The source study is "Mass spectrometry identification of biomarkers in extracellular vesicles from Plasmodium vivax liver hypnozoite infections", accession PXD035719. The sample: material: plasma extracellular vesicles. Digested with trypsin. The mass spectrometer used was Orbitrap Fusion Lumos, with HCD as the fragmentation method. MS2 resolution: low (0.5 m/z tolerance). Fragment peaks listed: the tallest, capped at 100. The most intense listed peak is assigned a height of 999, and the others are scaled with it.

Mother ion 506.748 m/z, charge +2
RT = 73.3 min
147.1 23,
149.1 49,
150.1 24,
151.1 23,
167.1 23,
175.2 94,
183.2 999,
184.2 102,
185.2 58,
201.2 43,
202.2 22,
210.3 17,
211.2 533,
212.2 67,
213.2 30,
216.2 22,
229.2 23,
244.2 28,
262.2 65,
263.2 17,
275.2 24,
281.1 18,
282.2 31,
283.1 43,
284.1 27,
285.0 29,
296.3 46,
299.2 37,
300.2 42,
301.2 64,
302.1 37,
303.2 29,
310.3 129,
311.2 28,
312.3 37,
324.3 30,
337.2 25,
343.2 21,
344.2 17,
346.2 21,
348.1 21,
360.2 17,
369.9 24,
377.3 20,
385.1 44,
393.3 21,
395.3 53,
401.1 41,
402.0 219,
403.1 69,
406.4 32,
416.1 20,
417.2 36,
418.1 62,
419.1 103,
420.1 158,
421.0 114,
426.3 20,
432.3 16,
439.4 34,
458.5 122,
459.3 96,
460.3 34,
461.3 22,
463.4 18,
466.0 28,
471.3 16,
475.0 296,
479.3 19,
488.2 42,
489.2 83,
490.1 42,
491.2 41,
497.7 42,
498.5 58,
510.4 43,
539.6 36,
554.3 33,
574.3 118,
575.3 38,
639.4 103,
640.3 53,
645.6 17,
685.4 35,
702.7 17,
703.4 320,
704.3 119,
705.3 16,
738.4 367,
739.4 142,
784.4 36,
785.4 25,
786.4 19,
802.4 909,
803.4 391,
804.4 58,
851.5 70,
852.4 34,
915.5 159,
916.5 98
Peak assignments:
175.2  y1 +R
312.3  y2 +H
459.3  y3 +M(ox)
574.3  y4 +D
703.4  y5 +E
802.4  y6 +V
402.0  y6^2
915.5  y7 +I
458.5  y7^2
211.2  b2 +PI
310.3  b3 +V
439.4  b4 +E
554.3  b5 +D
685.4  y5-H2O
784.4  y6-H2O
183.2  a2
282.2  a3
460.3  y3 M+1
575.3  y4 M+1
704.3  y5 M+1
803.4  y6 M+1
916.5  y7 M+1
Plausible peptides: {"PIVEDM(ox)HR": 0.99}
Modifications: oxidation on M6
Intensity explained: 55%
Measured neutral mass: 1011.481 Da
Cleavage: one end was not made by the enzyme
Residues the ladder does not order: none